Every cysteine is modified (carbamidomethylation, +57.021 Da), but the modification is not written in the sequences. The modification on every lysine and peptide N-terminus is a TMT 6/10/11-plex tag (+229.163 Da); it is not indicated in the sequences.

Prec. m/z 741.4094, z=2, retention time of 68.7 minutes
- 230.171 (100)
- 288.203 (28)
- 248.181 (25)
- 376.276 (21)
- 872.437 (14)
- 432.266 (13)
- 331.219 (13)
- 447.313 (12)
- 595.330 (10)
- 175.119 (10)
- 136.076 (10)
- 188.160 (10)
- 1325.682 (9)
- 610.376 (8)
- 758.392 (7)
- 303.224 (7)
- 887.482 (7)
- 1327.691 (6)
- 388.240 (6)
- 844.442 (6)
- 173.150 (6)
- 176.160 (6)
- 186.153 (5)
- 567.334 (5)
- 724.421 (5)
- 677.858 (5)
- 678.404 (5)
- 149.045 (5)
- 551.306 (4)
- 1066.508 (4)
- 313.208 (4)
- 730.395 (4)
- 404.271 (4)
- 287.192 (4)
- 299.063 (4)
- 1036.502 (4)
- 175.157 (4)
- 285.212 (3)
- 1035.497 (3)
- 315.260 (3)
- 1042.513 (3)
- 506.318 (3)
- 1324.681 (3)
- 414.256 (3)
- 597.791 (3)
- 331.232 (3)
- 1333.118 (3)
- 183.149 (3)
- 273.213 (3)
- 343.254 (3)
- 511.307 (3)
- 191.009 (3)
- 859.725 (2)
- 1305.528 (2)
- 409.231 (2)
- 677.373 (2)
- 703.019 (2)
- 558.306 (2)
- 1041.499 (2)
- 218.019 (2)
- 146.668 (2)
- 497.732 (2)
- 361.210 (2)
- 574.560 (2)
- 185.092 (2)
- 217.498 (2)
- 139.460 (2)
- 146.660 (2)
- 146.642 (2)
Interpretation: TTYYNYAK (99%)
Chemical formula: C64[13C]8H106N12[15N]2O19 | Intensity explained: 54% | Bond coverage: 7 of 7
Fragment ions: imm. Y at 136.076 | intact tag at 230.171 | a1 at 303.224 | b1 at 331.219 | y1 at 376.276 | a2 at 404.271 | b2-H2O at 414.256 | b2 at 432.266 | y2 at 447.313 | a3 at 567.334 | b3 at 595.330 | y3 at 610.376 | y4 at 724.421 | a4 at 730.395 | b4 at 758.392 | a5 at 844.442 | b5 at 872.437 | y5 at 887.482 | b6 at 1035.497 | b6 M+1 at 1036.502

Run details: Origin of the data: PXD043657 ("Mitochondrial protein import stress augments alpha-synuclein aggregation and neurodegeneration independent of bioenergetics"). The sample was taken from Mus musculus. The sample: material: spinal cord, Triton X-100 insoluble fraction; extract: 0.5% Triton X-100 insoluble fraction. The digestion used trypsin. Mass spectrometer: Orbitrap Fusion Lumos.